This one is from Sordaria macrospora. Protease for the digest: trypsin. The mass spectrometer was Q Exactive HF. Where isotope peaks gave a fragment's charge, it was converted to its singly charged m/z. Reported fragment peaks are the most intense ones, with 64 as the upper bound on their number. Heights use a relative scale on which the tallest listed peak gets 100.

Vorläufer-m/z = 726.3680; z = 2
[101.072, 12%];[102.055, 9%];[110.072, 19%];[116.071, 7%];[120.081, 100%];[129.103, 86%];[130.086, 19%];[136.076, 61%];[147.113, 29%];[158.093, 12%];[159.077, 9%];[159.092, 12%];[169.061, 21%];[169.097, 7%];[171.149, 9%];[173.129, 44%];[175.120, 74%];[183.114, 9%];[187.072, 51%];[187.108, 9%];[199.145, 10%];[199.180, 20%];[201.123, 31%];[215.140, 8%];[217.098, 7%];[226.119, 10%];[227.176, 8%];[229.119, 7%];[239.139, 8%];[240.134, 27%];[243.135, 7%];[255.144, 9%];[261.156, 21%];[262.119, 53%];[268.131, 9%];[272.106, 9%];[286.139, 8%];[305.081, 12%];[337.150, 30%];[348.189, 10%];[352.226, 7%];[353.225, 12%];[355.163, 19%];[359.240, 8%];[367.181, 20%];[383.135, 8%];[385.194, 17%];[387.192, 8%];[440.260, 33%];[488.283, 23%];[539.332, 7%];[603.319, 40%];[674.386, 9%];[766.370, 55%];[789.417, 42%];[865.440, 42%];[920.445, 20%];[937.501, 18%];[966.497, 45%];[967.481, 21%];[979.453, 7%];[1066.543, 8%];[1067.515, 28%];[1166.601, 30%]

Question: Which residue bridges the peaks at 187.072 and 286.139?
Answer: The gap amounts to 99.067; the matching residue is valine (V) at residue mass 99.068.

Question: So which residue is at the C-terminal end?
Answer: R, that is, arginine.

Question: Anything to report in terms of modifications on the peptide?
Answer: No, nothing to report.

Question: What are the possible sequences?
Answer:
1. EGVSLTVYDELAR - 0.90

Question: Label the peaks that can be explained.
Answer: 175.120 is y1 +R; 359.240 is y3 +LA; 488.283 is y4 +E; 603.319 is y5 +D; 766.370 is y6 +Y; 865.440 is y7 +V; 966.497 is y8 +T; 1166.601 is y10 +SL; 187.072 is b2 +EG; 286.139 is b3 +V; 158.093 is y1-NH3; 169.061 is b2-H2O; 268.131 is b3-H2O; 355.163 is b4-H2O; 102.055 is a1; 159.077 is a2; 136.076 is imm Y

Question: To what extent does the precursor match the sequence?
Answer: That is an error of -6.1 ppm, since the calculated m/z is 726.3725.

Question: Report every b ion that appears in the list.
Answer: b2 and b3.

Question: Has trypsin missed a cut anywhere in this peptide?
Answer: No missed cleavages.